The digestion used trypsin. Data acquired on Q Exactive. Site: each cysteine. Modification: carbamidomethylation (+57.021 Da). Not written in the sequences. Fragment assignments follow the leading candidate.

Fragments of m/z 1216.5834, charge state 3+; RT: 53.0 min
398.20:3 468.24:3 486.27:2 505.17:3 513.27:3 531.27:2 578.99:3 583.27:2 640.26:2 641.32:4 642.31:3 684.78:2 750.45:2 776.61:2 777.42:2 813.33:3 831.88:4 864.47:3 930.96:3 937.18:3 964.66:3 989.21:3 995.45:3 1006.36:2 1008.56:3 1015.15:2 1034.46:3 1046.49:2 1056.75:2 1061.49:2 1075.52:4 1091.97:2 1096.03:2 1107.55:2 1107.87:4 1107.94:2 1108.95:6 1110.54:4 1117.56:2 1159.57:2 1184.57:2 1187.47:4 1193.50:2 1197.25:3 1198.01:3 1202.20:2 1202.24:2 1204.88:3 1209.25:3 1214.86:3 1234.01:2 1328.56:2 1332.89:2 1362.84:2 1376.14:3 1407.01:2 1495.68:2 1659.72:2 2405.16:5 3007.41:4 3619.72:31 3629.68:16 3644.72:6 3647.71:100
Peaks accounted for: 777.42 is y7, 864.47 is y8 +S, 930.96 is y17++, 1159.57 is y21++, 2405.16 is y22 +S, 3007.41 is y28, 513.27 is b5, 641.32 is b6 +Q, 1659.72 is b16, 1495.68 is y28-NH3++, 3647.71 is parent
Ranking:
  VDNALQSGNSQESVTEQDSKDSTYSLSST[+27.9949]LTLSK (confidence 10%)
  VDNALQSGNSQESVTEQDSKDSTYSLSSTLT[+27.9949]LSK (confidence 10%)
  VDNALQSGNSQESVTEQDSKDSTYSLSS[+27.9949]TLTLSK (confidence 10%)
  VDNALQSGNSQESVTEQDSKDSTYSLSSTLTLS[+27.9949]K (confidence 10%)
  none of these (confidence 60%)
Observed mass: 3646.728 Da